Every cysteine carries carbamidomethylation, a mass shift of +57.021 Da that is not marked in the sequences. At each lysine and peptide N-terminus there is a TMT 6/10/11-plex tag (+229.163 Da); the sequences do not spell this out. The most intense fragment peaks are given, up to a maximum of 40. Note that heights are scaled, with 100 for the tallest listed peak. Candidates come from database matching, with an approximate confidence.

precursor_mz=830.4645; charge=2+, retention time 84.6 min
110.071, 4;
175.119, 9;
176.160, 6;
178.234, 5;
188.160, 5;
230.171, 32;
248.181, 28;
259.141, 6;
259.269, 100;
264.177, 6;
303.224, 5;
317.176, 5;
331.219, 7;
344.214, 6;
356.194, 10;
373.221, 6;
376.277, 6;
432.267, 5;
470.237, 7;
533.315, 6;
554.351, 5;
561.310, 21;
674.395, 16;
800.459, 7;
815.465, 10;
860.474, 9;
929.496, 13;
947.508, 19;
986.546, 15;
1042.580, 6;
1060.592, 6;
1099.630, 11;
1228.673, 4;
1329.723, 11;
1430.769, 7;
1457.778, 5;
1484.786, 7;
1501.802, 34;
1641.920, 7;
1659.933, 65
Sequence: TTEIWSIINPTR (prob. 99%)
Molecular formula: C72[13C]4H123N18[15N]O22
Monoisotopic mass: 1658.9195 Da
Backbone bonds with an ion: 9 of 11
Protein's organism: Bacillus subtilis
Neutral mass: 1658.914 Da
Termini: one end was not made by the enzyme
Marked peaks:
110.071, 4 none;
175.119, 9 y1;
176.160, 6 none;
178.234, 5 none;
188.160, 5 none;
230.171, 32 tag ion;
248.181, 28 none;
259.141, 6 y2-NH3;
259.269, 100 none;
264.177, 6 none;
303.224, 5 a1;
317.176, 5 none;
331.219, 7 b1;
344.214, 6 none;
356.194, 10 y3-NH3;
373.221, 6 y3;
376.277, 6 none;
432.267, 5 b2;
470.237, 7 y4-NH3;
533.315, 6 a3;
554.351, 5 none;
561.310, 21 b3;
674.395, 16 b4;
800.459, 7 y7;
815.465, 10 none;
860.474, 9 b5;
929.496, 13 b6-H2O;
947.508, 19 b6;
986.546, 15 y8;
1042.580, 6 b7-H2O;
1060.592, 6 b7;
1099.630, 11 y9;
1228.673, 4 y10;
1329.723, 11 y11;
1430.769, 7 none;
1457.778, 5 none;
1484.786, 7 none;
1501.802, 34 none;
1641.920, 7 none;
1659.933, 65 p

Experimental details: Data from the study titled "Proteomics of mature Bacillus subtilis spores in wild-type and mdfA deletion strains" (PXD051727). The sample comes from Bacillus subtilis PY79. Recorded for this sample: strain: PY79; material: mature spores; extract: high pH reversed-phase peptide fraction; fraction: 7. Proteins were proteolysed with trypsin. Mass spectrometer: Orbitrap Fusion.